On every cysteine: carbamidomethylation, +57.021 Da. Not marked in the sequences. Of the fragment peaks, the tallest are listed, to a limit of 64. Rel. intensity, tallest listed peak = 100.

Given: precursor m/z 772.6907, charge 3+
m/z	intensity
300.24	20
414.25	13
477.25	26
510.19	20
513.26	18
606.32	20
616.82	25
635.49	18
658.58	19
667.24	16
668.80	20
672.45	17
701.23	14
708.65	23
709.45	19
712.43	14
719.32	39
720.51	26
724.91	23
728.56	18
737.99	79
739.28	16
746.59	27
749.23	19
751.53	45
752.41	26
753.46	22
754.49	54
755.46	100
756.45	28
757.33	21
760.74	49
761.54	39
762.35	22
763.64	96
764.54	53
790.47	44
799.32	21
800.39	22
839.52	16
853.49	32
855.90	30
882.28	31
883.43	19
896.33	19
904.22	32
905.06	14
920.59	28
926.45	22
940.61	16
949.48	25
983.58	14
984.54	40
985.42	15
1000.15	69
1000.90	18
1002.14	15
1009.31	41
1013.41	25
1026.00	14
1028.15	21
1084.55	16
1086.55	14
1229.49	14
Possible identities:
* NGQPITTGGNYETTYIEGASDK | confident, 99%
Mods: none | Monoisotopic mass: 2315.0553 Da | Mass error: -2.2 ppm | Residues the ladder does not order: N1-Q3, P4-I5, G8-E12, G18-A19, D21-K22
Matched peaks:
477.25: y5
606.32: y6
719.32: y7
882.28: y8
983.58: y9
1084.55: y10
853.49: y16++
904.22: y17++
1009.31: y19++
300.24: b3
510.19: b5
712.43: b7
616.82: b12++
667.24: b13++
799.32: b15++
855.90: b16++
920.59: b17++
984.54: b19++
1028.15: b20++
701.23: y7-H2O
790.47: b15-H2O++
883.43: y8 13C

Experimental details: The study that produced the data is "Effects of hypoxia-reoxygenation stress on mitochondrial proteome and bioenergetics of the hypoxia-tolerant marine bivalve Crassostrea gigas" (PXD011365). Organism(s): Magallana gigas. Experimental condition: material: gill mitochondria; extract: phosphoprotein-enriched mitochondrial proteins. The digestion used trypsin. The fragment scans are low resolution (about ±0.5 m/z).